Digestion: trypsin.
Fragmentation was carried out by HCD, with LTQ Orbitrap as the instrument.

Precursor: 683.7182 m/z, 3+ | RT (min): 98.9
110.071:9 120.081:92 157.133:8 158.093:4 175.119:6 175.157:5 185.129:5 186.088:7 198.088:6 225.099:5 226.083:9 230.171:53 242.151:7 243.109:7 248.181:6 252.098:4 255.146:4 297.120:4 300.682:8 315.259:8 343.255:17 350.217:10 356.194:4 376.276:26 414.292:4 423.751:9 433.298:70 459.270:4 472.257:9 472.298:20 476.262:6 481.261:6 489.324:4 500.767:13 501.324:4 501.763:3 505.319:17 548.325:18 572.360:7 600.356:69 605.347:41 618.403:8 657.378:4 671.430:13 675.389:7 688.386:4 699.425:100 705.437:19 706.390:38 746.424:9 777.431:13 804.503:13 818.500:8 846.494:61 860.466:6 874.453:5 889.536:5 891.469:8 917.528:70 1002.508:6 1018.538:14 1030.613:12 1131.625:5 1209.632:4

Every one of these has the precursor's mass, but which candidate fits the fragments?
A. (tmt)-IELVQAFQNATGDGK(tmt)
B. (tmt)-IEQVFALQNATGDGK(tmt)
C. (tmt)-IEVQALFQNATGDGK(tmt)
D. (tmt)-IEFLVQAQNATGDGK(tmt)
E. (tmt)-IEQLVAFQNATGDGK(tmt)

Answer: B, (tmt)-IEQVFALQNATGDGK(tmt). Matched b and y ion counts: 10 for A, 14 for B, 11 for C, 10 for D and 11 for E.

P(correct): 0.99
Ions assigned: 120.08 [Imm-F], 157.13 [internal AL-CO], 158.09 [internal NA-CO], 185.13 [internal AL], 186.09 [internal NA], 230.17 [whole tag], 242.15 [internal LQ], 243.11 [internal QN], 315.26 [a1], 343.26 [b1], 356.19 [internal LQN], 376.28 [y1], 433.30 [y2], 472.30 [b2], 548.33 [y3], 572.36 [a3], 600.36 [b3], 605.35 [y4], 671.43 [a4], 688.39 [y5-H2O], 699.43 [b4], 706.39 [y5], 777.43 [y6], 818.50 [a5], 846.49 [b5], 874.45 [y7-NH3], 889.54 [a6], 891.47 [y7], 917.53 [b6], 1002.51 [y8-NH3], 1030.61 [b7]